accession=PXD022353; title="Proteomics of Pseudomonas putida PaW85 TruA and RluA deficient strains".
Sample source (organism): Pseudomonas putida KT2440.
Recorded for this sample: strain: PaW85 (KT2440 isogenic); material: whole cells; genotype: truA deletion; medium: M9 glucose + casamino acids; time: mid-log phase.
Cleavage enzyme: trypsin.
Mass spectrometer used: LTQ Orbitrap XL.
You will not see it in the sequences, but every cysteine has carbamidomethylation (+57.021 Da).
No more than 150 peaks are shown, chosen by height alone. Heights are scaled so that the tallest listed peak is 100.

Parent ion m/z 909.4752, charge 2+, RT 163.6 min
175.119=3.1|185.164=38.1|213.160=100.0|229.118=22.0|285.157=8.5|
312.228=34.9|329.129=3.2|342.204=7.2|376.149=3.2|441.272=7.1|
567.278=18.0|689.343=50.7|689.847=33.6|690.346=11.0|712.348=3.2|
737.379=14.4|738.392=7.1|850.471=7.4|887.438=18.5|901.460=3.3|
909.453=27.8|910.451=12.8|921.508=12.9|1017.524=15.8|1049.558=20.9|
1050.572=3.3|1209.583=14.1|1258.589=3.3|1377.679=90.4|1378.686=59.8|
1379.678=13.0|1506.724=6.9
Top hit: VLVEPACGAALAVAYDAK
Match probability: 0.99
Next best: -
Chemical formula: C81H132N20O25S; Calculated mass: 1816.9393 Da; Explained intensity: 84%; Bond coverage: 9 of 17; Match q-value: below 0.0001
Identified fragments: 185.164 a2, 213.160 b2, 229.118 VE internal, 312.228 b3, 329.129 PAC internal, 342.204 LVE internal, 441.272 b4, 567.278 y5, 689.343 y14++, 689.847 y14++ iso1, 690.346 y14++ iso2, 737.379 y7, 850.471 y8, 921.508 y9, 1049.558 y11, 1209.583 y12, 1377.679 y14, 1378.686 y14 iso1, 1379.678 y14 iso2, 1506.724 y15